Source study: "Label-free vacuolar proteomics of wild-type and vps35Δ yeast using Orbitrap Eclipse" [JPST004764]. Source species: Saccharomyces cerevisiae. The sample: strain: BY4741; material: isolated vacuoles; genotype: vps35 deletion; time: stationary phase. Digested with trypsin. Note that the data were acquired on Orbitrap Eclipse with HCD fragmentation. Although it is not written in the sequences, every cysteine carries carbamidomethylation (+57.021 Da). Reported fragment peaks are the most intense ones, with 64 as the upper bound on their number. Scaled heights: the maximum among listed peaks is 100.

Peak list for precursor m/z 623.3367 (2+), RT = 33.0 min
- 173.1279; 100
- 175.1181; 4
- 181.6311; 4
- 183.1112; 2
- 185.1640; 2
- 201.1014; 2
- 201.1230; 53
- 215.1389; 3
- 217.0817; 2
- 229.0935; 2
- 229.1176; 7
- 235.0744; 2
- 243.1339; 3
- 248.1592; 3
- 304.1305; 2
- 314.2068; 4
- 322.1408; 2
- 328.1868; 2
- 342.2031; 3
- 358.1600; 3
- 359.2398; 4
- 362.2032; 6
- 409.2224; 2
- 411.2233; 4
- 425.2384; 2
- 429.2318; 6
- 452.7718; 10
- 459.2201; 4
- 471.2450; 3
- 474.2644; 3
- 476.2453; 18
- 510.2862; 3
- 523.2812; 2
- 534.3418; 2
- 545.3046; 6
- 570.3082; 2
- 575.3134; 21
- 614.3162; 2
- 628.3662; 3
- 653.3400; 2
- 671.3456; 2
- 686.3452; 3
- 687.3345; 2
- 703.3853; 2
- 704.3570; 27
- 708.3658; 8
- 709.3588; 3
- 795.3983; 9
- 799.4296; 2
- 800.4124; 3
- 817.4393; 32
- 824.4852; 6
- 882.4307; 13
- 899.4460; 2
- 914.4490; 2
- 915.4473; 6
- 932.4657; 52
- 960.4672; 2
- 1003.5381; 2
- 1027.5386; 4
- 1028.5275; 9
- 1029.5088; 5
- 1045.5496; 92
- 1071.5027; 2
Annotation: {"y2 +TK": 248.1592, "y3 +N": 362.2032, "y4 +N": 476.2453, "y5 +V": 575.3134, "y6 +E": 704.3570, "y7 +L": 817.4393, "y7²⁺": 409.2224, "y8 +D": 932.4657, "y9 +L": 1045.5496, "y9²⁺": 523.2812, "b2 +TV": 201.1230, "b3 +L": 314.2068, "b4 +D": 429.2318, "y4-NH3": 459.2201, "y6-H2O": 686.3452, "y6-NH3": 687.3345, "y7-H2O": 799.4296, "y7-NH3": 800.4124, "y8-H2O": 914.4490, "y8-NH3": 915.4473, "y9-H2O": 1027.5386, "y9-NH3": 1028.5275, "b2-H2O": 183.1112, "b4-H2O": 411.2233, "a2": 173.1279, "int. LE-CO": 215.1389, "int. NN": 229.0935, "int. LD": 229.1176, "int. LE": 243.1339, "int. VLD": 328.1868, "int. LDL": 342.2031, "int. DLE": 358.1600, "int. LDLE": 471.2450}
Shortlist:
1. TVLDLEVNNTK, high, 99%
Formula: C53H92N14O20
Calculated mass: 1244.6612 Da
Error: -1.9 ppm
Backbone bonds with an ion: 8 of 10
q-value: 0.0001
Protein: Phospholipid-transporting ATPase DNF1 (DNF1, P32660)
Residues: 266-276
Species: Saccharomyces cerevisiae
Stretches of unproven order: T1-V2, T10-K11